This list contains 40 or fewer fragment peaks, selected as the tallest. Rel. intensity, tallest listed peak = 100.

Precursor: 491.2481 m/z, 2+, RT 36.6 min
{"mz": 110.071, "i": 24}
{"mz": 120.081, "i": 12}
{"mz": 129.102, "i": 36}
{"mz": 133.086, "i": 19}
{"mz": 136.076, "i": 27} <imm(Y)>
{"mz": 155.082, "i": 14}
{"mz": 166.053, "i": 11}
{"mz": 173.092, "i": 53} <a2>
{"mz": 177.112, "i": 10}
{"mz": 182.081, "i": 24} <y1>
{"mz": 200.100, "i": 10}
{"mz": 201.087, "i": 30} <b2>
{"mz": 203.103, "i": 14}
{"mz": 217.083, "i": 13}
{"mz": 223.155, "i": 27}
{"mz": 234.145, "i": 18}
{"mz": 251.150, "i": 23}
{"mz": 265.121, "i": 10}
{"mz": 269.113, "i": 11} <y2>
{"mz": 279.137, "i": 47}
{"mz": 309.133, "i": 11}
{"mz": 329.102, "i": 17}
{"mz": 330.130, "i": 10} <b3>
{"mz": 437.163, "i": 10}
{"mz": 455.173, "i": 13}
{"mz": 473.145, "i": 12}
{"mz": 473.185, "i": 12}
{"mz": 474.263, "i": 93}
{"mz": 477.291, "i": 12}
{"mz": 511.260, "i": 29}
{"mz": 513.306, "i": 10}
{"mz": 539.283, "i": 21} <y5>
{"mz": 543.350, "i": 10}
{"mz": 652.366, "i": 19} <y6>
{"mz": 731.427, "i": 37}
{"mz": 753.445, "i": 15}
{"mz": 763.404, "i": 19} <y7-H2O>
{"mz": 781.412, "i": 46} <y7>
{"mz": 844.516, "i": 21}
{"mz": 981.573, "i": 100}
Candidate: AEEIKAASY, 99%
Molecular formula: C43H68N10O16
Theoretical neutral mass: 980.4815 Da
Matched intensity: 27%
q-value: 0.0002
Source protein: Rho-related GTP-binding protein RhoU (RHOU, Q7L0Q8)
Protein's organism: Homo sapiens
Neutral mass: 980.482 Da

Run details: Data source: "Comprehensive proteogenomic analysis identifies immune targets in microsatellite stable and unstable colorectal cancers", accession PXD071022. The sample was sourced from Homo sapiens. Conditions of this sample: material: primary tumor tissue (sigmoid colon); clinical group: colon adenocarcinoma; extract: HLA class I peptides (W6/32 immunoprecipitation). Note that the peptides were measured with no protease digestion. The data come from Orbitrap Ascend.